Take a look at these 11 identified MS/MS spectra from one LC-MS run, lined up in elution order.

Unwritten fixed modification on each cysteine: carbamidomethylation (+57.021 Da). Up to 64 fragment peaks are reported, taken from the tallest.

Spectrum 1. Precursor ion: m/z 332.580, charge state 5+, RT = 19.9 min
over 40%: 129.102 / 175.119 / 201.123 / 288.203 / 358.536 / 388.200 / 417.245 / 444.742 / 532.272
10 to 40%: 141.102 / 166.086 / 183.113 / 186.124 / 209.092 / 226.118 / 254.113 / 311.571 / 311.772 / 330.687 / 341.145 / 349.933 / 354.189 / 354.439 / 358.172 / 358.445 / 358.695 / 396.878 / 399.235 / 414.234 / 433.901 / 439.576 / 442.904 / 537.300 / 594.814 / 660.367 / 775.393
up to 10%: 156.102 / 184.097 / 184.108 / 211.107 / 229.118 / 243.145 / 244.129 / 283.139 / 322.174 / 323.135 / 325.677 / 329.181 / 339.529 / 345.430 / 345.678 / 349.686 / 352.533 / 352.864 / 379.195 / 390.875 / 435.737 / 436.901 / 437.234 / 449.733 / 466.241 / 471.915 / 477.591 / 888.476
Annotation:
m/z 175.119: y1 +R
m/z 288.203: y2 +I
m/z 417.245: y3 +E
m/z 532.272: y4 +D
m/z 660.367: y5 +K
m/z 330.687: y5(2+)
m/z 775.393: y6 +D
m/z 388.200: y6(2+)
m/z 888.476: y7 +L
m/z 444.742: y7(2+)
m/z 339.529: y8(3+) +K
m/z 537.300: y9(2+) +G
m/z 358.536: y9(3+)
m/z 594.814: y10(2+) +D
m/z 396.878: y10(3+)
m/z 439.576: y11(3+) +K
m/z 477.591: y12(3+) +N
m/z 229.118: b2 +DL
m/z 399.235: y3-H2O
m/z 322.174: y5-NH3(2+)
m/z 379.195: y6-H2O(2+)
m/z 435.737: y7-H2O(2+)
m/z 211.107: b2-H2O
m/z 201.123: a2
m/z 186.124: int GK
m/z 243.145: int NK
m/z 244.129: int KD
m/z 358.172: int NKD
m/z 414.234: int DGKL
Proposed peptide: DLNKDGKLDKDEIR
P(correct): 99%
Other contenders: none
Calculated mass: 1657.8635 Da
Measured neutral mass: 1657.864 Da
Stretches of unproven order: D1-L2

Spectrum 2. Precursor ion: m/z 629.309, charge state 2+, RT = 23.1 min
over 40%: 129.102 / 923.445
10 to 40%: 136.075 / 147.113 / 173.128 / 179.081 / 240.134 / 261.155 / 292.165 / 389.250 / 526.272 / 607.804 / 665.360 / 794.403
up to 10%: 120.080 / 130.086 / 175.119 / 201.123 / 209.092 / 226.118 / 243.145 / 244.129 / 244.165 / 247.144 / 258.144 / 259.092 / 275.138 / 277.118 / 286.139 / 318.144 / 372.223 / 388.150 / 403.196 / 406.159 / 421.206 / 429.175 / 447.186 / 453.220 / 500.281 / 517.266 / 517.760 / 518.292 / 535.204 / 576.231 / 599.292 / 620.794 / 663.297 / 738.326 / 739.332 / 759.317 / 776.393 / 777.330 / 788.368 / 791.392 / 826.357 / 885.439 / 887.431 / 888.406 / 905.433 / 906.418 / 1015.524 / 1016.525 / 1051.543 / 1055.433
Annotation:
m/z 147.113: y1 +K
m/z 261.155: y2 +N
m/z 389.250: y3 +K
m/z 518.292: y4 +E
m/z 665.360: y5 +F
m/z 794.403: y6 +E
m/z 923.445: y7 +E
m/z 1051.543: y8 +K
m/z 526.272: y8(2+)
m/z 129.102: y1-H2O
m/z 130.086: y1-NH3
m/z 243.145: y2-H2O
m/z 244.129: y2-NH3
m/z 372.223: y3-NH3
m/z 500.281: y4-H2O
m/z 776.393: y6-H2O
m/z 905.433: y7-H2O
m/z 906.418: y7-NH3
m/z 453.220: y7-H2O(2+)
m/z 517.266: y8-H2O(2+)
m/z 517.760: y8-NH3(2+)
m/z 318.144: b2-NH3
m/z 447.186: b3-NH3
m/z 576.231: b4-NH3
m/z 179.081: a1
m/z 620.794: precursor-NH3(2+)
m/z 240.134: int KE-H2O
m/z 258.144: int KE
m/z 259.092: int EE
m/z 277.118: int EF
m/z 388.150: int EEF-H2O
m/z 406.159: int EEF
m/z 535.204: int EEFE
m/z 120.080: immonium F
m/z 136.075: immonium Y
Proposed peptide: (+43.01)-YKEEFEKNK
P(correct): 99%
Other contenders: none
Calculated mass: 1256.6037 Da
Measured neutral mass: 1256.603 Da
Stretches of unproven order: none

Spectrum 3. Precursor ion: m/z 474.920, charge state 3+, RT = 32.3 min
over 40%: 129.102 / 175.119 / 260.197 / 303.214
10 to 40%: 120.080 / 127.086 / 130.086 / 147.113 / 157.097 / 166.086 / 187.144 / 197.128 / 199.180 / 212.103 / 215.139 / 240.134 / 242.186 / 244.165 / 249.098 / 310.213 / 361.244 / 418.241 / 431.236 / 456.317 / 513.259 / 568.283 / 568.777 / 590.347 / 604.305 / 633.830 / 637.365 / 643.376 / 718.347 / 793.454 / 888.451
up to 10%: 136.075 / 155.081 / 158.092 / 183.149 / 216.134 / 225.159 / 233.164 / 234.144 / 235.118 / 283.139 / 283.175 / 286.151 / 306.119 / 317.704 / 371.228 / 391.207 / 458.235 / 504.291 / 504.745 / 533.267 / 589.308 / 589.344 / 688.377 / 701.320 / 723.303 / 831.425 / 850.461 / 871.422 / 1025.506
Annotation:
m/z 175.119: y1 +R
m/z 303.214: y2 +K
m/z 418.241: y3 +D
m/z 533.267: y4 +D
m/z 604.305: y5 +A
m/z 718.347: y6 +N
m/z 831.425: y7 +I
m/z 888.451: y8 +G
m/z 1025.506: y9 +H
m/z 513.259: y9(2+)
m/z 633.830: y11(2+) +LQ
m/z 157.097: b1 +(+43.01)-L
m/z 158.092: y1-NH3
m/z 701.320: y6-NH3
m/z 871.422: y8-NH3
m/z 504.745: y9-NH3(2+)
m/z 568.283: y10-H2O(2+)
m/z 568.777: y10-NH3(2+)
m/z 688.377: b6-NH3
m/z 129.102: a1
m/z 242.186: a2
Proposed peptide: (+43.01)-LLQHGINADDKR
P(correct): 99%
Other contenders: none
Calculated mass: 1421.7375 Da
Measured neutral mass: 1421.738 Da
Stretches of unproven order: L2-Q3

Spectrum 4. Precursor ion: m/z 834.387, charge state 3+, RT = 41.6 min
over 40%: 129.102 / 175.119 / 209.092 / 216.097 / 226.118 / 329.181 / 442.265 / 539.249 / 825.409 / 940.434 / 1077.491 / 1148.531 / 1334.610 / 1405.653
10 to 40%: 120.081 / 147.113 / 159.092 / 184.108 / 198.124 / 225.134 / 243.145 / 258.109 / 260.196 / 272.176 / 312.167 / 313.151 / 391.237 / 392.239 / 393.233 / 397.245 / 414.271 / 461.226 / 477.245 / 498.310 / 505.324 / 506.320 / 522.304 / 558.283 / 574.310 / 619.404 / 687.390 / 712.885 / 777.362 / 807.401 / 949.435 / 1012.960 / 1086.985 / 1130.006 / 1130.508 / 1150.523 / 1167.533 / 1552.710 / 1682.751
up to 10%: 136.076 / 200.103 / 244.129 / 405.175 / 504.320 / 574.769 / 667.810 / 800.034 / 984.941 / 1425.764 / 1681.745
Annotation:
m/z 175.119: y1 +R
m/z 522.304: y4 +YAI
m/z 825.409: y7 +SSE
m/z 940.434: y8 +D
m/z 1077.491: y9 +H
m/z 539.249: y9(2+)
m/z 1148.531: y10 +A
m/z 574.769: y10(2+)
m/z 1334.610: y11 +W
m/z 667.810: y11(2+)
m/z 1405.653: y12 +A
m/z 1552.710: y13 +F
m/z 1681.745: y14 +E
m/z 1012.960: y18(2+)
m/z 1130.006: y20(2+) +SF
m/z 243.145: b2 +NK
m/z 477.245: b4 +SF
m/z 949.435: b9
m/z 1167.533: b11 +FA
m/z 807.401: y7-H2O
m/z 225.134: b2-H2O
m/z 226.118: b2-NH3
m/z 312.167: b3-H2O
m/z 313.151: b3-NH3
m/z 1150.523: b11-NH3
m/z 200.103: int AQ
m/z 216.097: int GSA
m/z 258.109: int QE
m/z 405.175: int QEF
m/z 120.081: immonium F
m/z 136.076: immonium Y
m/z 159.092: immonium W
m/z 1130.508: y20(2+) iso1
m/z 1682.751: y14 iso1
Proposed peptide: NKSFGSAQEFAWAHDSSEYAIR
P(correct): 99%
Other contenders: none
Calculated mass: 2500.1408 Da
Measured neutral mass: 2500.139 Da
Stretches of unproven order: N1-K2, S3-F4, G5-Q8, S16-E18, Y19-I21

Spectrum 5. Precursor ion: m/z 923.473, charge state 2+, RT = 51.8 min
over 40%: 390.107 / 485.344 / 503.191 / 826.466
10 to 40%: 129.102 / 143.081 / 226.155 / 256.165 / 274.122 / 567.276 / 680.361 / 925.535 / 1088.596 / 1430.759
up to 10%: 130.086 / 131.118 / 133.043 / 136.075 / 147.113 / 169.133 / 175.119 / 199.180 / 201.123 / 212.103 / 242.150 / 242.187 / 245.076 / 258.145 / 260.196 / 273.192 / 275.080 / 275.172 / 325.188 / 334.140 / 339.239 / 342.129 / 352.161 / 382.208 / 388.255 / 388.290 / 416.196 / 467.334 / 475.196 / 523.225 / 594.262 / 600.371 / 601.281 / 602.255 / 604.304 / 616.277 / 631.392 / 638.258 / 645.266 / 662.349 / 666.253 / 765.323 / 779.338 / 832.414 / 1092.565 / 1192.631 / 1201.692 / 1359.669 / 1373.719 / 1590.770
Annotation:
m/z 147.113: y1 +K
m/z 260.196: y2 +L
m/z 388.290: y3 +K
m/z 485.344: y4 +P
m/z 600.371: y5 +D
m/z 826.466: y7 +PE
m/z 925.535: y8 +V
m/z 1088.596: y9 +Y
m/z 1201.692: y10 +I
m/z 1373.719: y12 +GD
m/z 1430.759: y13 +G
m/z 1590.770: y14 +C
m/z 143.081: b1 +(+43.01)-V
m/z 256.165: b2 +L
m/z 416.196: b3 +C
m/z 645.266: b6 +GGD
m/z 129.102: y1-H2O
m/z 130.086: y1-NH3
m/z 242.187: y2-H2O
m/z 467.334: y4-H2O
m/z 226.155: int PK
m/z 245.076: int ED
m/z 274.122: int LC
m/z 275.080: int CGG
m/z 339.239: int PKL
m/z 342.129: int PED
m/z 390.107: int CGGD
m/z 567.276: int PEDPK
m/z 680.361: int PEDPKL
m/z 133.043: immonium C(cam)
m/z 136.075: immonium Y
Proposed peptide: (+43.01)-VLCGGDIYVPEDPKLK
P(correct): 99%
Other contenders: none
Calculated mass: 1844.9342 Da
Measured neutral mass: 1844.931 Da
Stretches of unproven order: G5-D6, P10-E11

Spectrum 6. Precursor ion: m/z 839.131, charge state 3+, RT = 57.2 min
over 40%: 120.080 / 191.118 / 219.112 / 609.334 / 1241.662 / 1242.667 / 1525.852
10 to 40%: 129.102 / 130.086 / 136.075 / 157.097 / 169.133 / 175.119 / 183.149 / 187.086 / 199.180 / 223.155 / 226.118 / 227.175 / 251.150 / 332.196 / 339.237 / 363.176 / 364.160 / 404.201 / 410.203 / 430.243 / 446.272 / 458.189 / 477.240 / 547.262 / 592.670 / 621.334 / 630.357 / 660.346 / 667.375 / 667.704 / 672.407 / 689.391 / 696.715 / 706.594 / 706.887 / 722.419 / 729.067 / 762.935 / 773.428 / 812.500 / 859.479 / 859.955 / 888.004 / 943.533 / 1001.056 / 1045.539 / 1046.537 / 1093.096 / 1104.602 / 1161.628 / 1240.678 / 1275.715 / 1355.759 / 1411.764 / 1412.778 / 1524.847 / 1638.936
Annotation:
m/z 175.119: y1 +R
m/z 446.272: y4 +LSA
m/z 609.334: y5 +Y
m/z 722.419: y6 +I
m/z 859.479: y7 +H
m/z 430.243: y7(2+)
m/z 1045.539: y9 +GQ(+0.98)
m/z 1241.662: y11 +PV
m/z 621.334: y11(2+)
m/z 1411.764: y13 +GL
m/z 1524.847: y14 +L
m/z 762.935: y14(2+)
m/z 888.004: y16(2+) +HI
m/z 219.112: b2 +FA
m/z 332.196: b3 +L
m/z 1161.628: b11
m/z 191.118: a2
m/z 129.102: int VG-CO
m/z 157.097: int VG
m/z 199.180: int IL-CO
m/z 223.155: int HI-CO
m/z 226.118: int PQ
m/z 227.175: int IL
m/z 251.150: int HI
m/z 363.176: int PQH
m/z 410.203: int PSPQ
m/z 547.262: int PSPQH
m/z 660.346: int PSPQHI
m/z 120.080: immonium F
m/z 136.075: immonium Y
m/z 1242.667: y11 iso1
m/z 1412.778: y13 iso1
Proposed peptide: FALPSPQHILGLPVGQ(+0.98)HIYLSAR
P(correct): 99%
Other contenders: none
Calculated mass: 2514.3747 Da
Measured neutral mass: 2514.371 Da
Stretches of unproven order: F1-A2, P4-Q7, H8-I9, P13-V14, G15-Q16, L20-A22

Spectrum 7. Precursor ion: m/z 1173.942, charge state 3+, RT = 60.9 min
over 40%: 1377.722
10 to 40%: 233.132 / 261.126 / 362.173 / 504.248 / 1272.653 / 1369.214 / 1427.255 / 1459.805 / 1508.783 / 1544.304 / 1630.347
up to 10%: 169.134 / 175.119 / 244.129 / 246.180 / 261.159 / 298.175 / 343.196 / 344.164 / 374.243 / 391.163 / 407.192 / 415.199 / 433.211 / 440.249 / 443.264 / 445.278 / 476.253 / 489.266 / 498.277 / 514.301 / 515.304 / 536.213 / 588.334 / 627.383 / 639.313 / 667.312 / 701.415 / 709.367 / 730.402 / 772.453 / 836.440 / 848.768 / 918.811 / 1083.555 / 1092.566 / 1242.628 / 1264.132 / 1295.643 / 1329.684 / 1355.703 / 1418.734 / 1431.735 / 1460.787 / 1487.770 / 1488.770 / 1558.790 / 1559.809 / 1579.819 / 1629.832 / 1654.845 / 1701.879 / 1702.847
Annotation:
m/z 175.119: y1 +R
m/z 515.304: y4 +PSR
m/z 1459.805: y13
m/z 730.402: y13(2+)
m/z 836.440: y15(2+) +PD
m/z 1272.653: y22(2+)
m/z 1377.722: y24(2+) +PL
m/z 1427.255: y25(2+) +V
m/z 1508.783: y26(2+) +Y
m/z 1544.304: y27(2+) +A
m/z 1579.819: y28(2+) +A
m/z 1630.347: y29(2+) +T
m/z 261.126: b2 +M(+15.99)I
m/z 362.173: b3 +T
m/z 433.211: b4 +A
m/z 504.248: b5 +A
m/z 667.312: b6 +Y
m/z 498.277: y4-NH3
m/z 1654.845: y15-NH3
m/z 1083.555: y19-NH3(2+)
m/z 1264.132: y22-NH3(2+)
m/z 1369.214: y24-NH3(2+)
m/z 1418.734: y25-NH3(2+)
m/z 298.175: b3-CH4SO
m/z 344.164: b3-H2O
m/z 415.199: b4-H2O
m/z 440.249: b5-CH4SO
m/z 233.132: a2
m/z 476.253: a5
m/z 639.313: a6
m/z 244.129: int TAA
m/z 261.159: int LF
m/z 343.196: int TQL
m/z 391.163: int SMTA
m/z 407.192: int TAAY
m/z 709.367: int PLPTYH
Proposed peptide: M(+15.99)ITAAYVPLPTYHNLFPDSMTATQLLVPSRR
P(correct): 90%
Other contenders: none
Calculated mass: 3518.8054 Da
Measured neutral mass: 3518.804 Da
Stretches of unproven order: M1-I2, P8-L9, P10-F16, P17-D18, S19-V27, P28-R30

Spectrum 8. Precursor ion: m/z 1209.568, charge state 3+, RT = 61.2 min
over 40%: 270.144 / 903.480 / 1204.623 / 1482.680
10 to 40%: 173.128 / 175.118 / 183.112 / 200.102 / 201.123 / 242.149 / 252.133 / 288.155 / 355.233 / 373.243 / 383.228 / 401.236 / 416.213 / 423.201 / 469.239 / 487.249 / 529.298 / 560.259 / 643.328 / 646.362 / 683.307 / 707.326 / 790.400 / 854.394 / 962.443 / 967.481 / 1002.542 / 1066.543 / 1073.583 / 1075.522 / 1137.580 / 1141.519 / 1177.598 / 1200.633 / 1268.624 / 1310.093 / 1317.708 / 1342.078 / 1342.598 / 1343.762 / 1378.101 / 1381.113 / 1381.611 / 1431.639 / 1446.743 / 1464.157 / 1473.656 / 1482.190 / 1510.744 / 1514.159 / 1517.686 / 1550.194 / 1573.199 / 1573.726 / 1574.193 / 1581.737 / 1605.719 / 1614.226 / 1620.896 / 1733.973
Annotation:
m/z 175.118: y1 +R
m/z 423.201: y3 +TM(+15.99)
m/z 560.259: y4 +H
m/z 707.326: y5 +F
m/z 854.394: y6 +F
m/z 967.481: y7 +L
m/z 1066.543: y8 +V
m/z 1137.580: y9 +A
m/z 1268.624: y10 +M
m/z 1510.744: y12 +EI
m/z 1342.078: y24(2+)
m/z 1514.159: y28(2+)
m/z 201.123: b2 +IS
m/z 288.155: b3 +S
m/z 401.236: b4 +I
m/z 529.298: b5 +Q
m/z 643.328: y5-CH4SO
m/z 790.400: y6-CH4SO
m/z 903.480: y7-CH4SO
m/z 1002.542: y8-CH4SO
m/z 1073.583: y9-CH4SO
m/z 1204.623: y10-CH4SO
m/z 1317.708: y11-CH4SO
m/z 1446.743: y12-CH4SO
m/z 1310.093: y24-CH4SO(2+)
m/z 183.112: b2-H2O
m/z 270.144: b3-H2O
m/z 383.228: b4-H2O
m/z 173.128: a2
m/z 373.243: a4
m/z 200.102: int AAG
m/z 416.213: int SSIQ
Proposed peptide: ISSIQATTAAGSGHPTSCCSAAEIMAVLFFHTM(+15.99)R
P(correct): 90%
Other contenders: none
Calculated mass: 3625.6786 Da
Measured neutral mass: 3625.682 Da
Stretches of unproven order: I1-S2, T7-A10, G11-A22, E23-I24, T32-M33

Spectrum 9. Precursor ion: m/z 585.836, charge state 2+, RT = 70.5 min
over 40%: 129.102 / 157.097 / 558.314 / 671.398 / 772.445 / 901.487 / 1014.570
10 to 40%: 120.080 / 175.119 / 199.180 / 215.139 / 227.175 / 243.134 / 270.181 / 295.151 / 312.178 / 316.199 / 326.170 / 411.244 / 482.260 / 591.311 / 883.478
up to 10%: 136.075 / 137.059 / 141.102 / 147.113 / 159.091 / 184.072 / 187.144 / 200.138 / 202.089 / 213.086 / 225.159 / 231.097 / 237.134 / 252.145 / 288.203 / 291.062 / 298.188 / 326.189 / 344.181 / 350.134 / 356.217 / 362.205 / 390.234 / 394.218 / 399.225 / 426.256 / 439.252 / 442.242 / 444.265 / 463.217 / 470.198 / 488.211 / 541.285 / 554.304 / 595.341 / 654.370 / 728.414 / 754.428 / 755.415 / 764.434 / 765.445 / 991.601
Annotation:
m/z 175.119: y1 +R
m/z 312.178: y2 +H
m/z 411.244: y3 +V
m/z 558.314: y4 +F
m/z 671.398: y5 +L
m/z 772.445: y6 +T
m/z 901.487: y7 +E
m/z 1014.570: y8 +L
m/z 157.097: b1 +(+43.01)-L
m/z 270.181: b2 +L
m/z 399.225: b3 +E
m/z 295.151: y2-NH3
m/z 394.218: y3-NH3
m/z 541.285: y4-NH3
m/z 654.370: y5-NH3
m/z 754.428: y6-H2O
m/z 755.415: y6-NH3
m/z 883.478: y7-H2O
m/z 442.242: y7-H2O(2+)
m/z 482.260: b4-H2O
m/z 595.341: b5-H2O
m/z 129.102: a1
m/z 187.144: int TL-CO
m/z 213.086: int ET-H2O
m/z 215.139: int TL
m/z 231.097: int ET
m/z 237.134: int VH
m/z 243.134: int LE
m/z 326.170: int LET-H2O
m/z 344.181: int LET
m/z 362.205: int TLF
m/z 120.080: immonium F
Proposed peptide: (+43.01)-LLETLFVHR
P(correct): 99%
Other contenders: none
Calculated mass: 1169.6557 Da
Measured neutral mass: 1169.657 Da
Stretches of unproven order: none

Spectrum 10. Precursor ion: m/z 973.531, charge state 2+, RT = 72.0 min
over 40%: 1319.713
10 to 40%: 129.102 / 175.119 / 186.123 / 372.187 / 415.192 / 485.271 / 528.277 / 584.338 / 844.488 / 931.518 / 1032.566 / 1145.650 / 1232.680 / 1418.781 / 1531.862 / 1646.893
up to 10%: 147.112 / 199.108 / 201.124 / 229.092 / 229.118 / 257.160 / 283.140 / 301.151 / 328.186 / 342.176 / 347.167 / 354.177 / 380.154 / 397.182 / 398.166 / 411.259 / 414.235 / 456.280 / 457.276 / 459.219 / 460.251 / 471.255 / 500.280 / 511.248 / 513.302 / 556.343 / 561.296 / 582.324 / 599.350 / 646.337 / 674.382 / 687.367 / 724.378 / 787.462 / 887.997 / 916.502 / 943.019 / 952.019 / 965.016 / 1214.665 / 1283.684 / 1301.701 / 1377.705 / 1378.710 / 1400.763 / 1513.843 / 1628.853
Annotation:
m/z 175.119: y1 +R
m/z 347.167: y3 +GD
m/z 460.251: y4 +I
m/z 561.296: y5 +T
m/z 674.382: y6 +L
m/z 787.462: y7 +L
m/z 844.488: y8 +G
m/z 931.518: y9 +S
m/z 1032.566: y10 +T
m/z 1145.650: y11 +L
m/z 1232.680: y12 +S
m/z 1319.713: y13 +S
m/z 1418.781: y14 +V
m/z 1531.862: y15 +L
m/z 1646.893: y16 +D
m/z 887.997: y17(2+) +K
m/z 916.502: y18(2+) +G
m/z 415.192: b4
m/z 528.277: b5 +L
m/z 1214.665: y12-H2O
m/z 1301.701: y13-H2O
m/z 1400.763: y14-H2O
m/z 1513.843: y15-H2O
m/z 283.140: b3-NH3
m/z 397.182: b4-H2O
m/z 398.166: b4-NH3
m/z 511.248: b5-NH3
m/z 500.280: a5
m/z 965.016: precursor-NH3(2+)
m/z 186.123: int GK
m/z 201.124: int SL
m/z 229.118: int DL
m/z 301.151: int GKD
m/z 328.186: int DLV
m/z 414.235: int GKDL
m/z 456.280: int KDLV
Proposed peptide: (+43.01)-AGKDLVSSLTSGLLTIGDR
P(correct): 99%
Other contenders: none
Calculated mass: 1945.0480 Da
Measured neutral mass: 1945.047 Da
Stretches of unproven order: G17-D18

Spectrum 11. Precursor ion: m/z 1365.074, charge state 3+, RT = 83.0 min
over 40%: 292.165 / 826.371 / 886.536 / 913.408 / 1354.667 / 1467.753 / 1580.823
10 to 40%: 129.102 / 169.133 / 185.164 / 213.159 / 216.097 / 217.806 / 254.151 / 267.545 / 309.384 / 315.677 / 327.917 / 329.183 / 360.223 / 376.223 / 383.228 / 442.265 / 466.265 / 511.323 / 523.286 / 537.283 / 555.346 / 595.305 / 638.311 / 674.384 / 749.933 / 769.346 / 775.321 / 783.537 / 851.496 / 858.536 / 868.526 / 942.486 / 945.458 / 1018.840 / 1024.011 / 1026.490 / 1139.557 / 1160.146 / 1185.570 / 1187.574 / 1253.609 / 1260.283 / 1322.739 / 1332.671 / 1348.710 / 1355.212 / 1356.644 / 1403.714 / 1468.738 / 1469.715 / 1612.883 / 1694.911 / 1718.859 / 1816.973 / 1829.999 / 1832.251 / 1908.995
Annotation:
m/z 360.223: y3 +NVK
m/z 523.286: y4 +Y
m/z 638.311: y5 +D
m/z 769.346: y6 +M
m/z 826.371: y7 +G
m/z 913.408: y8 +S
m/z 1026.490: y9 +L
m/z 1139.557: y10 +L
m/z 1253.609: y11 +N
m/z 1354.667: y12 +T
m/z 1467.753: y13 +I
m/z 1580.823: y14 +L
m/z 1908.995: y17 +NTI
m/z 213.159: b2 +IV
m/z 376.223: b3 +Y
m/z 886.536: b8
m/z 129.102: y1-H2O
m/z 868.526: b8-H2O
m/z 185.164: a2
m/z 858.536: a8
m/z 216.097: int NT
m/z 254.151: int VPG
m/z 292.165: int YK
m/z 329.183: int INT
m/z 383.228: int PVSV
m/z 442.265: int INTI
m/z 466.265: int PGPTL
m/z 595.305: int PGPTLE
Proposed peptide: IVYKPVSVPGPTLETFVGADINTILITNLLSGMDYNVK via the M+1 peak
P(correct): 90%
Other contenders: none
Calculated mass: 4091.1905 Da
Measured neutral mass: 4092.200 Da (M+1 peak)
Stretches of unproven order: I1-V2, K4-V8, P9-I21, N22-I24, N36-K38

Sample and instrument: The biological source of the sample is Homo sapiens. Experimental condition: clinical group: histologically normal; time: fetal; material: testis; extract: basic reversed-phase peptide fractionation; method: basic reversed-phase fractionation, LTQ Orbitrap Elite; fraction: 03. The protease here was trypsin. Method used for fragmentation: HCD.